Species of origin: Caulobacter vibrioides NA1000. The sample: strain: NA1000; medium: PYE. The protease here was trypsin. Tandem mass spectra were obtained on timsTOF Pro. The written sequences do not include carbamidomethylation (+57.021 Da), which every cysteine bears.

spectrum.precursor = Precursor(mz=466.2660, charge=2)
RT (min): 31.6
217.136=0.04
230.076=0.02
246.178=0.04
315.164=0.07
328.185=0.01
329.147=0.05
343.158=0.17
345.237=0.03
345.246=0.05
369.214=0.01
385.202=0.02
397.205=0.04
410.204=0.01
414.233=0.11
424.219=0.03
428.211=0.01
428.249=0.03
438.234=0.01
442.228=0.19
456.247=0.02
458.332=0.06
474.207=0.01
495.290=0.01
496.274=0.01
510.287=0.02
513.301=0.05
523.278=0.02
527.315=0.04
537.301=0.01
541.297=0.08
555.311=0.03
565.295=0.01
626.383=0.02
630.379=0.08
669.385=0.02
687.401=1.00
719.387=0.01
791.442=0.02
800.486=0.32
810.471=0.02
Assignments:
  246.178 y2 +VK
  345.246 y3 +V
  458.332 y4 +L
  630.379 y6 +GD
  687.401 y7 +G
  800.486 y8 +L
  474.207 b5
  669.385 y7-H2O
  217.136 a2
  230.076 internal-GGD
  328.185 internal-DLV
  343.158 internal-LGGD
Assignment: MLGGDLVVK
Posterior probability: 0.99
PTMs: none | Molecular formula: C41H74N10O12S | Monoisotopic mass: 930.5208 Da | Matched intensity: 65% | Protein: Outer membrane protein assembly factor BamA (bamA, A0A0H3C9L0) | Species: Caulobacter vibrioides | Peptide ends: one end was not made by the enzyme | Stretches of unproven order: G4-D5, V8-K9